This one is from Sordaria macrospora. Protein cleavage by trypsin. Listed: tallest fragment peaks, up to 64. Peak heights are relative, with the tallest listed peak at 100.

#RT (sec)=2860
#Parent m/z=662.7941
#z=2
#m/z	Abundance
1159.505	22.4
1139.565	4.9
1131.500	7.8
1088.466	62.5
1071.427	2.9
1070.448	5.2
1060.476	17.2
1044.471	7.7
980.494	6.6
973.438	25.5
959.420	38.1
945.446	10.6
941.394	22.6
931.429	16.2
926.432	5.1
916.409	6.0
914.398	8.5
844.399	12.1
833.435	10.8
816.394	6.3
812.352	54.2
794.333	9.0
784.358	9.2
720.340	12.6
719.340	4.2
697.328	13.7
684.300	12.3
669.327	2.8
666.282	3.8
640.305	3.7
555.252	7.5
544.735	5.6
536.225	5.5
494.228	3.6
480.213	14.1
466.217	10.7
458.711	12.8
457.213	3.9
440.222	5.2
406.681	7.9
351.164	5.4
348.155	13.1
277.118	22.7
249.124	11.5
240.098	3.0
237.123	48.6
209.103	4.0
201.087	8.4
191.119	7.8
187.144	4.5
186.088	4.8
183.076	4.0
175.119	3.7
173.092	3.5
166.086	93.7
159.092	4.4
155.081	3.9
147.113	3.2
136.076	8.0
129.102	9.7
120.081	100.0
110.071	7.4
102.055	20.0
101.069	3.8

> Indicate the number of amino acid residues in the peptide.
Length: 11 residues.

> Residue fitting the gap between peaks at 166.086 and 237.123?
Observed difference: 71.037. Matching residue: alanine (A). Residue mass: 71.037.

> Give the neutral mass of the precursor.
It comes to 1323.574 Da, via (m/z − 1.00728) × 2.

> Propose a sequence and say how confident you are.
DGPEREQFEAF
P(correct): 0.99

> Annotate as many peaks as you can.
- imm(F), 120.08
- y1, 166.09
- b9, 1088.47
- b7, 812.35
- y2, 237.12
- b8, 959.42
- int. FE, 277.12
- b10, 1159.51
- imm(E), 102.06
- a8, 931.43
- b8(2+), 480.21
- y3-H2O, 348.16
- b6, 684.30
- int. FE-CO, 249.12
- a7, 784.36
- b7-H2O, 794.33
- int. EA, 201.09
- b7(2+), 406.68
- a10, 1131.50
- b5, 555.25
- b9(2+), 544.74
- b9-NH3(2+), 536.23
- int. GPER, 440.22
- b9-H2O, 1070.45
- y7, 926.43
- int. EA-H2O, 183.08
- int. GP, 155.08
- imm(Q), 101.07
- b6-H2O, 666.28
- int. PEREQ, 640.31
- int. EA-CO, 173.09
- b9-NH3, 1071.43